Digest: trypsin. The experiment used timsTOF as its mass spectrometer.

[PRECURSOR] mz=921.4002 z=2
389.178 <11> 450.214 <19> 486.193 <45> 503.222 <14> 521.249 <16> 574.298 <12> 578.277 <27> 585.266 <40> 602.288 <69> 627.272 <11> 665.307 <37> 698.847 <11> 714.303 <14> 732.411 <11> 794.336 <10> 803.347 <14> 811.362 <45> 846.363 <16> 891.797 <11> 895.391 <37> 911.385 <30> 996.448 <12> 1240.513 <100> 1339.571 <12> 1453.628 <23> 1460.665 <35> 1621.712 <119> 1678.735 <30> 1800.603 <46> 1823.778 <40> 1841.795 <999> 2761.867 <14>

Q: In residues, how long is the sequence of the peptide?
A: Residues: 18.

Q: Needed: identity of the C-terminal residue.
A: K, lysine.

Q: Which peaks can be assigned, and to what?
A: y4 = 450.214; y5 = 521.249; y6 = 578.277; y7 = 665.307; y9 = 895.391; y10 = 996.448; y12 = 1240.513; y13 = 1339.571; y14 = 1453.628; y16 = 1621.712; y16^2 = 811.362; y17 = 1678.735; b4 = 389.178; b5 = 503.222; b6 = 602.288; b8 = 846.363; b5-NH3 = 486.193; b6-NH3 = 585.266; b7-NH3 = 714.303; a6 = 574.298; precursor = 1841.795

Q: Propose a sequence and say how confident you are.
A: YGPANVEDTTESGATDSK (prob. 0.99)

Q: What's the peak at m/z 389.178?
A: Peak at m/z 389.178, assigned b4: the first 4 residues (YGPA), charge 1+.

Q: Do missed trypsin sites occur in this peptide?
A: There are none.

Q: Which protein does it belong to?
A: Elongation factor 1-beta (EEF1B, Q5E983), residues 79 to 96 (shared; other genes: 1).

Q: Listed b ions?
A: b4, b5, b6 and b8.